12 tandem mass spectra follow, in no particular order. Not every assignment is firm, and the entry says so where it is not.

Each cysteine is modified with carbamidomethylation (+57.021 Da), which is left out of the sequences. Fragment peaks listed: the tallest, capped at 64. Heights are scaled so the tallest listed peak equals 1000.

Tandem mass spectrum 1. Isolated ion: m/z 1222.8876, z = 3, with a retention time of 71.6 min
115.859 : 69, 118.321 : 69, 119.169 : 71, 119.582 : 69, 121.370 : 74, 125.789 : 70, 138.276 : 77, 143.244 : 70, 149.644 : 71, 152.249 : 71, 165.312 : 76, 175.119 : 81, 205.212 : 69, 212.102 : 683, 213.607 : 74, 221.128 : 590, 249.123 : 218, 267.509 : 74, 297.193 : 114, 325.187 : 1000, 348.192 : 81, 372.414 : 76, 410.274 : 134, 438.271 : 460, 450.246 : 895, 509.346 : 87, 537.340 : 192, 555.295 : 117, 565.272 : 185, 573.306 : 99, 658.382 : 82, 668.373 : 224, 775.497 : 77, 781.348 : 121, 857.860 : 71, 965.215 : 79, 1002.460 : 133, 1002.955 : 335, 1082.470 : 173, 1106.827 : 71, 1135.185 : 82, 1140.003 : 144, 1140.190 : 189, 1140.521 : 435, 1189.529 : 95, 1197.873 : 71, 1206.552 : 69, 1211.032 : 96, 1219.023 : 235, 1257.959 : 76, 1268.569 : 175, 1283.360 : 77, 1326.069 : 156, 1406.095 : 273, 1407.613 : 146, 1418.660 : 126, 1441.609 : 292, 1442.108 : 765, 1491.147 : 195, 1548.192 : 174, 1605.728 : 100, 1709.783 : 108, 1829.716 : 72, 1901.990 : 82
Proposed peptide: TFPNLLVACDVCLCPYTSHGHCGLLSEN(deam)GAFR
Confidence: probable
Other possibilities: -
Calculated monoisotopic mass: 3665.6524 Da
Matched intensity: 65%
Bond coverage: 15 of 31
Organism: Homo sapiens
Marked peaks: 175.12 is y1 +R, 450.25 is y4 +GAF, 565.27 is y5 +N(deam), 781.35 is y7 +SE, 1418.66 is y13, 1002.46 is y18++, 1082.47 is y19++ +C, 1219.02 is y21++ +CL, 1268.57 is y22++ +V, 1326.07 is y23++ +D, 1406.10 is y24++ +C, 1441.61 is y25++ +A, 1491.15 is y26++ +V, 1709.78 is y30++, 1140.19 is y30+++, 249.12 is b2 +TF, 573.31 is b5 +PNL, 1206.55 is y11-H2O, 555.30 is b5-H2O, 668.37 is b6-H2O, 221.13 is a2, 325.19 is internal PNL, 438.27 is internal PNLL, 537.34 is internal PNLLV, 1140.52 is y30+++ isotope, 1442.11 is y25++ isotope

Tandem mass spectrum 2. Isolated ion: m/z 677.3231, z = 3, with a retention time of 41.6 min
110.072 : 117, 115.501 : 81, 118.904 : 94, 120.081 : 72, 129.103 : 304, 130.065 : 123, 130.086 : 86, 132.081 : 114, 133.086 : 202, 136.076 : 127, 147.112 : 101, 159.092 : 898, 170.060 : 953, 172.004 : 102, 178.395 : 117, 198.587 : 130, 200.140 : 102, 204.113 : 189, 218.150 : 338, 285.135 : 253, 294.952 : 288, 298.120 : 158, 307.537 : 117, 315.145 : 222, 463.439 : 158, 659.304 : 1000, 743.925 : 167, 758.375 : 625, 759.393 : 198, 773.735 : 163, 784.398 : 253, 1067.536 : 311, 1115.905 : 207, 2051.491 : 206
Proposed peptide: WQDNIKEEDIVYYDAK selected as M+1
Confidence: probable
Other possibilities: -
Calculated monoisotopic mass: 2027.9476 Da
Matched intensity: 46%
Bond coverage: 5 of 15
Organism: Homo sapiens
Marked peaks: 147.11 is y1 +K, 218.15 is y2 +A, 659.30 is y5 +YYD, 758.38 is y6 +V, 315.15 is b2 +WQ, 129.10 is y1-H2O, 130.09 is y1-NH3, 200.14 is y2-H2O, 298.12 is b2-NH3, 136.08 is immonium Y, 159.09 is immonium W

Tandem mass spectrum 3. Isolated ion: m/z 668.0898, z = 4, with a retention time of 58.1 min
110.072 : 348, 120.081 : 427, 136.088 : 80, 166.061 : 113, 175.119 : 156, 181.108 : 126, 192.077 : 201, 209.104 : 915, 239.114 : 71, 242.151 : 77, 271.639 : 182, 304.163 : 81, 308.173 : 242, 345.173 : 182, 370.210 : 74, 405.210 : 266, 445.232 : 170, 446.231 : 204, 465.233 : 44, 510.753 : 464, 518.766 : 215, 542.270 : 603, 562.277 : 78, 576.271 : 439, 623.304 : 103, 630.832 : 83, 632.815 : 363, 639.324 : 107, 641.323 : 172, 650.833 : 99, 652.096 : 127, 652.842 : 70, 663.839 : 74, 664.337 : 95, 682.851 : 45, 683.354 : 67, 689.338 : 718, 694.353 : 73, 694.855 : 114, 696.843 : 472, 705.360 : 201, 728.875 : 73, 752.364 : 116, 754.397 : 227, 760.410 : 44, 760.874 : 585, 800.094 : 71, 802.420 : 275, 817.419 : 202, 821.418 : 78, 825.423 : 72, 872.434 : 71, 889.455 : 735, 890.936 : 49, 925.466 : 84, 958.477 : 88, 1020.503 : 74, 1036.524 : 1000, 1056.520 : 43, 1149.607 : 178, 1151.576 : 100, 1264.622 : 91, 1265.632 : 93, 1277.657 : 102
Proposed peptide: AHVM(ox)SVLHEMLQQIFSLFHTER
Confidence: secure
Other possibilities: -
Calculated monoisotopic mass: 2668.3254 Da
Matched intensity: 84%
Bond coverage: 17 of 21
Organism: Homo sapiens
Marked peaks: 175.12 is y1 +R, 304.16 is y2 +E, 405.21 is y3 +T, 542.27 is y4 +H, 271.64 is y4++, 689.34 is y5 +F, 345.17 is y5++, 802.42 is y6 +L, 889.46 is y7 +S, 445.23 is y7++, 1036.52 is y8 +F, 518.77 is y8++, 1149.61 is y9 +I, 1277.66 is y10 +Q, 825.42 is y13++ +MLQ, 958.48 is y15++ +HE, 209.10 is b2 +AH, 308.17 is b3 +V, 754.40 is b7, 446.23 is b8++ +H, 1020.50 is b9 +E, 510.75 is b9++, 576.27 is b10++ +M, 1264.62 is b11 +L, 632.82 is b11++, 696.84 is b12++ +Q, 760.87 is b13++ +Q, 817.42 is b14++ +I, 872.43 is y7-NH3, 694.86 is y11-NH3++, 752.36 is b13-NH3++, 925.47 is b16-H2O++, 181.11 is a2, 652.10 is prec-CH4SO++++, 663.84 is prec-NH3++++, 239.11 is internal HT, 242.15 is internal LQ, 370.21 is internal LQQ, 110.07 is immonium H, 120.08 is immonium F, 1265.63 is b11 isotope

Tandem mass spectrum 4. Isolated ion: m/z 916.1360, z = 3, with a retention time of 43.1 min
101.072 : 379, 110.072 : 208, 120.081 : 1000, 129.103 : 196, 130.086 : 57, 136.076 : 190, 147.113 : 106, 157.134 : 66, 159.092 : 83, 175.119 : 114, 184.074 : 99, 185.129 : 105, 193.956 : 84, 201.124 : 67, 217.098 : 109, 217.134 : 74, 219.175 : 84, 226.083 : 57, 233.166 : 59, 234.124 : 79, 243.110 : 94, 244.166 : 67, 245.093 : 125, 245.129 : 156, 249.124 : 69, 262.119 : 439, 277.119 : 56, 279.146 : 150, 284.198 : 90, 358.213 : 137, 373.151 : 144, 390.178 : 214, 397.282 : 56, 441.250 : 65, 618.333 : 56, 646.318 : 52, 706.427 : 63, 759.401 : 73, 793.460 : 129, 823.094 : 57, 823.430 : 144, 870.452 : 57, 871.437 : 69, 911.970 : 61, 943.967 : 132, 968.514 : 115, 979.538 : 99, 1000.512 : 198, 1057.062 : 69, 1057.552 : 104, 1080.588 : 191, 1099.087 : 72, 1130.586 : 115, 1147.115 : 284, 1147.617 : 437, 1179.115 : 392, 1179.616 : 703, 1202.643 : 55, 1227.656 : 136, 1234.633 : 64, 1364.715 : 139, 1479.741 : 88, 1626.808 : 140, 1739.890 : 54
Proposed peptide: FNQPFIIM(ox)IFDHFTWSSLFLAR
Confidence: secure
Other possibilities: -
Calculated monoisotopic mass: 2745.3778 Da
Matched intensity: 77%
Bond coverage: 16 of 21
Organism: Homo sapiens
Marked peaks: 175.12 is y1 +R, 706.43 is y6, 793.46 is y7 +S, 979.54 is y8 +W, 1080.59 is y9 +T, 1227.66 is y10 +F, 1364.72 is y11 +H, 1479.74 is y12 +D, 1626.81 is y13 +F, 1739.89 is y14 +I, 870.45 is y14++, 943.97 is y15++ +M(ox), 1000.51 is y16++ +I, 1057.06 is y17++ +I, 1130.59 is y18++ +F, 1179.12 is y19++ +P, 262.12 is b2 +FN, 390.18 is b3 +Q, 911.97 is y15-CH4SO++, 968.51 is y16-CH4SO++, 1147.12 is y19-CH4SO++, 1234.63 is y20-NH3++, 245.09 is b2-NH3, 373.15 is b3-NH3, 234.12 is a2, 157.13 is internal LA-CO, 185.13 is internal LA, 201.12 is internal SL, 217.13 is internal PF-CO, 243.11 is internal NQ, 245.13 is internal PF, 249.12 is internal FT, 358.21 is internal PFI, 618.33 is internal PFIIM(ox), 101.07 is immonium Q, 110.07 is immonium H, 120.08 is immonium F, 159.09 is immonium W, 1147.62 is y19-CH4SO++ isotope, 1179.62 is y19++ isotope

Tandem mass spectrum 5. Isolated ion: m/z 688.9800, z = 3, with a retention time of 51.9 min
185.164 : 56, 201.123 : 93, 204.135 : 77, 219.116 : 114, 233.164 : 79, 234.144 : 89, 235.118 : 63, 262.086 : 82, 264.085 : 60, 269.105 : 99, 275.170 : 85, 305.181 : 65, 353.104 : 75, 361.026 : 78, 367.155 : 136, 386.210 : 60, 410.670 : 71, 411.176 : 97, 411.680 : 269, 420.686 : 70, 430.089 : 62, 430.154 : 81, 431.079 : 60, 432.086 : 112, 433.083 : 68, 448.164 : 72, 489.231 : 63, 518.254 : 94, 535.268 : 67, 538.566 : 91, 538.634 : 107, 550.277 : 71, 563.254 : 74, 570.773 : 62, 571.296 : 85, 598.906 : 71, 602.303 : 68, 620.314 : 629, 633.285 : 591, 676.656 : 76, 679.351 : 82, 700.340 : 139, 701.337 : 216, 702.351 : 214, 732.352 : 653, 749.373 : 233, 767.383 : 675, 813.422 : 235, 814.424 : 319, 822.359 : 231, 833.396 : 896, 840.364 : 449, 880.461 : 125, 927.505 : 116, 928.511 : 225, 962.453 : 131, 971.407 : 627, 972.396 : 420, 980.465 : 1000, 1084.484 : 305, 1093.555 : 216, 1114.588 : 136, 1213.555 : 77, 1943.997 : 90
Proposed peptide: MHSPQTSAMLFTVDNEAGK selected as M+1
Confidence: probable
Other possibilities: -
Calculated monoisotopic mass: 2062.9452 Da
Matched intensity: 49%
Bond coverage: 10 of 18
Organism: Homo sapiens
Marked peaks: 204.14 is y2 +GK, 275.17 is y3 +A, 518.25 is y5 +NE, 633.29 is y6 +D, 732.35 is y7 +V, 833.40 is y8 +T, 980.47 is y9 +F, 1093.56 is y10 +L, 269.11 is b2 +MH, 840.36 is b8, 420.69 is b8++, 971.41 is b9 +M, 1084.48 is b10 +L, 962.45 is y9-H2O, 822.36 is b8-H2O, 411.68 is b8-H2O++, 1213.56 is b11-H2O, 201.12 is internal TV, 430.15 is internal DNEA

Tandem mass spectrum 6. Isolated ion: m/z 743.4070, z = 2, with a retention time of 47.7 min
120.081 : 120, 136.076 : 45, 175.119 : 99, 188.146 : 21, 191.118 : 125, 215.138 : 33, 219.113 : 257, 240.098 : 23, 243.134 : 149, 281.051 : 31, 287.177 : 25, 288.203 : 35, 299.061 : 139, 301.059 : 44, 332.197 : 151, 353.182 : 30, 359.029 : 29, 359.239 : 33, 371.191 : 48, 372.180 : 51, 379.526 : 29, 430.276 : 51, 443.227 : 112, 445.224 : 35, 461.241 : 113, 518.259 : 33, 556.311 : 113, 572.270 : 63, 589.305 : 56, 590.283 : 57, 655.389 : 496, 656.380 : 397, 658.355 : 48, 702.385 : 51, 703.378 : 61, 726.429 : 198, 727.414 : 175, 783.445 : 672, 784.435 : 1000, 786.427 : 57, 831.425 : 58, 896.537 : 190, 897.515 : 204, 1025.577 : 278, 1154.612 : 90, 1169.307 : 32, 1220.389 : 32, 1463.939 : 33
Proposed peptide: AFLEQ(deam)IGAPQAALR
Confidence: secure
Other possibilities: -
Calculated monoisotopic mass: 1484.7987 Da
Matched intensity: 57%
Bond coverage: 11 of 13
Organism: Homo sapiens
Marked peaks: 175.12 is y1 +R, 288.20 is y2 +L, 359.24 is y3 +A, 430.28 is y4 +A, 655.39 is y6 +PQ, 726.43 is y7 +A, 783.45 is y8 +G, 896.54 is y9 +I, 1025.58 is y10 +Q(deam), 1154.61 is y11 +E, 219.11 is b2 +AF, 332.20 is b3 +L, 461.24 is b4 +E, 590.28 is b5 +Q(deam), 703.38 is b6 +I, 831.43 is b8 +GA, 443.23 is b4-H2O, 572.27 is b5-H2O, 191.12 is a2, 215.14 is internal LE-CO, 243.13 is internal LE, 371.19 is internal Q(deam)IGA, 372.18 is internal LEQ(deam), 120.08 is immonium F

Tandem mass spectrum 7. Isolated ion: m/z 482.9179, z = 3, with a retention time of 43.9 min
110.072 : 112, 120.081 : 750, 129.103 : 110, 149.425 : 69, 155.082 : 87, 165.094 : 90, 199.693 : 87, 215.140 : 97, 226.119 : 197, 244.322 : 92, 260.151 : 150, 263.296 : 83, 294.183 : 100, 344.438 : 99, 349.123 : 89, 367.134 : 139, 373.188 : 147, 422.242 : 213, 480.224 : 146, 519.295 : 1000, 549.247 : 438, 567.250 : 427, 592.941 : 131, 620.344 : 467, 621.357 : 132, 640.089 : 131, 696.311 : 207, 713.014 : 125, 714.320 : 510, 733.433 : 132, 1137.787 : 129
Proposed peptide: HN(deam)NLSFITPGAFK
Confidence: uncertain
Other possibilities: HNN(deam)LSFITPGAFK - outside chance
Positional isomers that this scan does not fully resolve.
Organism: Homo sapiens
Marked peaks for the leading candidate: 294.18 is y2 +FK, 422.24 is y4 +GA, 519.30 is y5 +P, 260.15 is y5++, 620.34 is y6 +T, 733.43 is y7 +I, 367.13 is b3 +HN(deam)N, 480.22 is b4 +L, 567.25 is b5 +S, 714.32 is b6 +F, 129.10 is y1-H2O, 349.12 is b3-H2O, 549.25 is b5-H2O, 696.31 is b6-H2O, 155.08 is internal PG, 215.14 is internal IT, 226.12 is internal PGA, 373.19 is internal PGAF, 110.07 is immonium H, 120.08 is immonium F

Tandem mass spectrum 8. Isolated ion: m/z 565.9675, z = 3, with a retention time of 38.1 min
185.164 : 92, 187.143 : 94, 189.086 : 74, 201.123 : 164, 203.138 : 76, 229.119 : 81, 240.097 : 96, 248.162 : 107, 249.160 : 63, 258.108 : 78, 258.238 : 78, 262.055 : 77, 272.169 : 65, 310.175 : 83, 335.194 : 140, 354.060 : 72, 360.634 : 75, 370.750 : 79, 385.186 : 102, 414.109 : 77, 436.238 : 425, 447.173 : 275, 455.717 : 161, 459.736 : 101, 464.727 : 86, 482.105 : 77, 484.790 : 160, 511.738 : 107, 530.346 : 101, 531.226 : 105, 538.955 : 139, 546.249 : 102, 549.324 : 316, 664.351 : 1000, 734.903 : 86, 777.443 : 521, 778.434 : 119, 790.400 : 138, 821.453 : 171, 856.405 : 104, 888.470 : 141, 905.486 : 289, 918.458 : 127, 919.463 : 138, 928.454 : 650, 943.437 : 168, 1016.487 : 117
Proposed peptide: LKEQYQQLDITSTK selected as M+1
Confidence: favoured
Other possibilities: LKEQ(deam)YQQLDITSTK - outside chance
The extra dalton could be deamidation or an isotope peak.
Marked peaks for the leading candidate: 248.16 is y2 +TK, 335.19 is y3 +S, 436.24 is y4 +T, 549.32 is y5 +I, 664.35 is y6 +D, 777.44 is y7 +L, 905.49 is y8 +Q, 790.40 is b6, 918.46 is b7 +Q, 459.74 is b7++, 888.47 is y8-NH3, 189.09 is internal TS, 201.12 is internal LD-CO, 229.12 is internal LD, 240.10 is internal EQ-H2O, 258.11 is internal EQ, 919.46 is b7 isotope

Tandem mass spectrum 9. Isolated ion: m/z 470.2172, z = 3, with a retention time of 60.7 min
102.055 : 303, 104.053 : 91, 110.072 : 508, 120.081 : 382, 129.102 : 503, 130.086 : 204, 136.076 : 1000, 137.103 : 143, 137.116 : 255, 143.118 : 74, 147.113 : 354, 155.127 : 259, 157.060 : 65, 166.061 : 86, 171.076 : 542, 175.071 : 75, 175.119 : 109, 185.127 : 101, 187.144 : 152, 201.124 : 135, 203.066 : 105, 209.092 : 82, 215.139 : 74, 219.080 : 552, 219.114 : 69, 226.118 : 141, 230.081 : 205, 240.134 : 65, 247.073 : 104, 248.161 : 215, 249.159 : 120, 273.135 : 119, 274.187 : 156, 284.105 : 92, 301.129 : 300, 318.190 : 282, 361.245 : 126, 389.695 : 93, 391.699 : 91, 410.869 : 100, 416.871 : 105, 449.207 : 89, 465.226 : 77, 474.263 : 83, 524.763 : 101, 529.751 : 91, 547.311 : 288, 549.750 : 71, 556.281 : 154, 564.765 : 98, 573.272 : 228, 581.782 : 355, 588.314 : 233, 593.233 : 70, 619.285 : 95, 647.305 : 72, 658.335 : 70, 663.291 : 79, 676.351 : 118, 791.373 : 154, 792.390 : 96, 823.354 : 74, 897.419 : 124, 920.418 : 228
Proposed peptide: N(deam)MNKEDEGEITK
Confidence: probable
Other possibilities: NMNKEDEGEITK selected as M+1 - outside chance
The extra dalton could be deamidation or an isotope peak.
Calculated monoisotopic mass: 1407.6188 Da
Matched intensity: 35%
Bond coverage: 10 of 11
Organism: Homo sapiens
Marked peaks for the leading candidate: 147.11 is y1 +K, 248.16 is y2 +T, 361.25 is y3 +I, 547.31 is y5 +GE, 676.35 is y6 +E, 791.37 is y7 +D, 920.42 is y8 +E, 524.76 is y9++ +K, 581.78 is y10++ +N, 647.31 is y11++ +M, 247.07 is b2 +N(deam)M, 129.10 is y1-H2O, 130.09 is y1-NH3, 658.34 is y6-H2O, 573.27 is y10-NH3++, 219.08 is a2, 102.06 is immonium E, 104.05 is immonium M

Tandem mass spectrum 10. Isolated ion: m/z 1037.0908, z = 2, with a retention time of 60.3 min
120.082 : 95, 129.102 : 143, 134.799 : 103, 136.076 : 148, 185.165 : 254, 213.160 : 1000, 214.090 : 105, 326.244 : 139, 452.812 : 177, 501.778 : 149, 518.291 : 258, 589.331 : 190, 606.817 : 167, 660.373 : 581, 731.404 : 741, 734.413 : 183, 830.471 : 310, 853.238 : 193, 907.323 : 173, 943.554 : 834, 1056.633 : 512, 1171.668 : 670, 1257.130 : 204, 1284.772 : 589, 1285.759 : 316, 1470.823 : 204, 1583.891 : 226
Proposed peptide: VLIYNGQLDIIVAAALTER selected as M+1
Confidence: probable
Other possibilities: -
Calculated monoisotopic mass: 2071.1677 Da
Matched intensity: 68%
Bond coverage: 11 of 18
Organism: Homo sapiens
Marked peaks: 518.29 is y4, 589.33 is y5 +A, 731.40 is y7 +AA, 830.47 is y8 +V, 943.55 is y9 +I, 1056.63 is y10 +I, 1171.67 is y11 +D, 1583.89 is y15, 213.16 is b2 +VL, 326.24 is b3 +I, 660.37 is b6 +YNG, 185.17 is a2, 136.08 is immonium Y

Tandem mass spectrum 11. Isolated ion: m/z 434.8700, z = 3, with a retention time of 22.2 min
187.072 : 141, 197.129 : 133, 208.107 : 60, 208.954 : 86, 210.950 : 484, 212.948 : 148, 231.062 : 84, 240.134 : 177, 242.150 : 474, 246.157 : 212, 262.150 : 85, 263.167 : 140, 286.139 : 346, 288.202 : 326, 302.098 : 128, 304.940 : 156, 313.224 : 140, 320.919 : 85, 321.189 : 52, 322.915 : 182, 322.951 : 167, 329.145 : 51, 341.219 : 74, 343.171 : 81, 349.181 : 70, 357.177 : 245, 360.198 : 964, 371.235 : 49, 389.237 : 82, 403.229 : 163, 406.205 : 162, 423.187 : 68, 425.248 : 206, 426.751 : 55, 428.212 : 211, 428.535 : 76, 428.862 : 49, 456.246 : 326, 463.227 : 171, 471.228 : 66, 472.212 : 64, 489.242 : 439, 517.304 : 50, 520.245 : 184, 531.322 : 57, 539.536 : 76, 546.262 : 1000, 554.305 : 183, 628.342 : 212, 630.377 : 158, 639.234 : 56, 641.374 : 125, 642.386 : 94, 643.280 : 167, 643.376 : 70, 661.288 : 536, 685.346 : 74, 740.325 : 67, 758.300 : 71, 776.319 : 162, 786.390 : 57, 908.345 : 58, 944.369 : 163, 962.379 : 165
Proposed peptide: VAAVDADDGENAR
Confidence: secure
Other possibilities: -
Calculated monoisotopic mass: 1301.5848 Da
Matched intensity: 54%
Bond coverage: 9 of 12
Organism: Homo sapiens
Marked peaks: 246.16 is y2 +AR, 360.20 is y3 +N, 489.24 is y4 +E, 546.26 is y5 +G, 661.29 is y6 +D, 776.32 is y7 +D, 962.38 is y9 +DA, 242.15 is b3 +VAA, 341.22 is b4 +V, 456.25 is b5 +D, 343.17 is y3-NH3, 471.23 is y4-H2O, 472.21 is y4-NH3, 643.28 is y6-H2O, 758.30 is y7-H2O, 944.37 is y9-H2O, 313.22 is a4, 428.86 is prec-H2O+++, 187.07 is internal DA, 231.06 is internal DD, 286.14 is internal AVD, 302.10 is internal DAD, 357.18 is internal AAVD

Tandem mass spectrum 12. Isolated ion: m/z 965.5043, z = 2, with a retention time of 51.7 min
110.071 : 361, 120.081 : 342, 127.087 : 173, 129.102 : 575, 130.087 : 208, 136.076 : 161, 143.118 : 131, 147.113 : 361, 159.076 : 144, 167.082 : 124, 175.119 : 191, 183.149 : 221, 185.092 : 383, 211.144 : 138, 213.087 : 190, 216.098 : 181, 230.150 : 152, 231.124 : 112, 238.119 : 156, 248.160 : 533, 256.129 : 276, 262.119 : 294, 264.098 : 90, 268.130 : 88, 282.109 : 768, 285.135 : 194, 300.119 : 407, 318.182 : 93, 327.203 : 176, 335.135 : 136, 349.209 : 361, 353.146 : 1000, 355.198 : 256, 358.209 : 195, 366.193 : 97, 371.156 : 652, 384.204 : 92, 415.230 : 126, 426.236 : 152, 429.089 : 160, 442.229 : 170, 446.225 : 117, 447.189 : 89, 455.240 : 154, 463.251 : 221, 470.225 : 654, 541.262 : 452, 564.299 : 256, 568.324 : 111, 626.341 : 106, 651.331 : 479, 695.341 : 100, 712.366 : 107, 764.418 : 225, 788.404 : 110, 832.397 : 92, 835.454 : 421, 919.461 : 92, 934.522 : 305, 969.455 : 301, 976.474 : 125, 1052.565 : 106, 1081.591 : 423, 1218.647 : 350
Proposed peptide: DPSAVAK(carb)HFVALSTNTTK
Confidence: secure
Other possibilities: -
Calculated monoisotopic mass: 1928.9956 Da
Matched intensity: 77%
Bond coverage: 16 of 17
Organism: Homo sapiens
Marked peaks: 147.11 is y1 +K, 248.16 is y2 +T, 349.21 is y3 +T, 463.25 is y4 +N, 564.30 is y5 +T, 651.33 is y6 +S, 764.42 is y7 +L, 835.45 is y8 +A, 934.52 is y9 +V, 1081.59 is y10 +F, 1218.65 is y11 +H, 213.09 is b2 +DP, 300.12 is b3 +S, 371.16 is b4 +A, 470.23 is b5 +V, 541.26 is b6 +A, 712.37 is b7 +K(carb), 129.10 is y1-H2O, 130.09 is y1-NH3, 230.15 is y2-H2O, 446.23 is y4-NH3, 282.11 is b3-H2O, 353.15 is b4-H2O, 695.34 is b7-NH3, 832.40 is b8-NH3, 185.09 is a2, 442.23 is a5, 159.08 is internal SA, 216.10 is internal TN, 238.12 is internal PSA-H2O, 256.13 is internal PSA, 285.14 is internal HF, 318.18 is internal FVA, 355.20 is internal PSAV, 384.20 is internal HFV, 426.24 is internal PSAVA, 455.24 is internal HFVA, 110.07 is immonium H, 120.08 is immonium F

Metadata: Species sampled: Homo sapiens. Digested with trypsin. Fragmentation type: HCD.